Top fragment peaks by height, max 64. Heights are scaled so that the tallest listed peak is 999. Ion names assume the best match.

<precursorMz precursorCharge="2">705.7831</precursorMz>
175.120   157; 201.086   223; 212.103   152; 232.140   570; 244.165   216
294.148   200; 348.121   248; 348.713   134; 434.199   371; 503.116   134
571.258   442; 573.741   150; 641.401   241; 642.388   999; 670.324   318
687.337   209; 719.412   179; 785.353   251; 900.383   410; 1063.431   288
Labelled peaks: y1 at 175.120; b2 at 201.086; y2 at 232.140; b3 at 348.121; y4 at 434.199; y5 at 571.258; y6 at 670.324; y7 at 785.353; y8 at 900.383
ID: AEM(ox)YDDVHSDGR - very high
PTMs: oxidation on M3
Calculated mass: 1409.5518 Da
Mass error: -0.1 ppm
Bond coverage: 9 of 11
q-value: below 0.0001
Protein: SURP and G-patch domain-containing protein 2 (SUGP2, Q8IX01)
Position in protein: 51-62
Taxon: Homo sapiens
Observed mass: 1409.552 Da

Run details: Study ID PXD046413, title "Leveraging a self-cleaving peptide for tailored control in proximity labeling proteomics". The biological source of the sample is Homo sapiens. Experimental condition: material: cells; extract: streptavidin pull-down of biotinylated proteins. Enzymatic digestion was performed using trypsin. Run on Q Exactive HF. Fragments with a clear isotope pattern were recalculated as singly charged ions.